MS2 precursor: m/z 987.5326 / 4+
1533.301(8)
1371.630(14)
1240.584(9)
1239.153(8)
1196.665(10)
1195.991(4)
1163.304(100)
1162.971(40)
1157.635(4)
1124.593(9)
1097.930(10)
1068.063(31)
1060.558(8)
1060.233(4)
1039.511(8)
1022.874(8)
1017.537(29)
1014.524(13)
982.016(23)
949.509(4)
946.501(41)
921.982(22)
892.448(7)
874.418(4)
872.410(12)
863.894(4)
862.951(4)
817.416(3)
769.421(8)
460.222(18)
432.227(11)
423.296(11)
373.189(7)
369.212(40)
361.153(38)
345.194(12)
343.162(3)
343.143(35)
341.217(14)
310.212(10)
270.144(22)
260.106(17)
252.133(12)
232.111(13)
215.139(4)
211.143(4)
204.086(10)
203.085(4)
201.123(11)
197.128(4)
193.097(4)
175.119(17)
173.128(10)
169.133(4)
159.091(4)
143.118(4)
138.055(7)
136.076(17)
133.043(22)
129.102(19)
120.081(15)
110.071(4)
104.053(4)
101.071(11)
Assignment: LSC[Carbamidomethyl]VPVLIFAN[Deamidated]KQDLLTAAPASEIAEGLNLHTIRDR
Match confidence: low, 55%
Other possibilities: LSC[Carbamidomethyl]VPVLIFANKQ[Deamidated]DLLTAAPASEIAEGLNLHTIRDR (very low, 30%)
The doubt is over which residue is modified.
Protein: ADP-ribosylation factor-like protein 3 (ARL3, P36405)
Location: 116-151
Species: Homo sapiens
Neutral mass: 3946.101 Da
Fragment assignments (best match): 175.119 = y1; 946.501 = y17²⁺; 982.016 = y18²⁺; 1017.537 = y19²⁺; 1068.063 = y20²⁺; 1124.593 = y21²⁺; 1533.301 = y28²⁺; 1060.233 = y29³⁺; 1097.930 = y30³⁺; 1163.304 = y32³⁺; 201.123 = b2; 361.153 = b3; 460.222 = b4; 769.421 = b7; 343.143 = b3-H2O; 173.128 = a2; 432.227 = a4; 169.133 = internal VP-CO; 197.128 = internal VP; 215.139 = internal LT; 232.111 = internal C[Carbamidomethyl]V-CO; 260.106 = internal C[Carbamidomethyl]V; 310.212 = internal PVL; 341.217 = internal LNL; 423.296 = internal PVLI; 101.071 = imm(Q); 110.071 = imm(H); 120.081 = imm(F); 133.043 = imm(C(cam)); 1060.558 = y29³⁺ M+1

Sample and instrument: The sample material stems from Homo sapiens. Protease for the digest: trypsin. Ion dissociation was performed by HCD.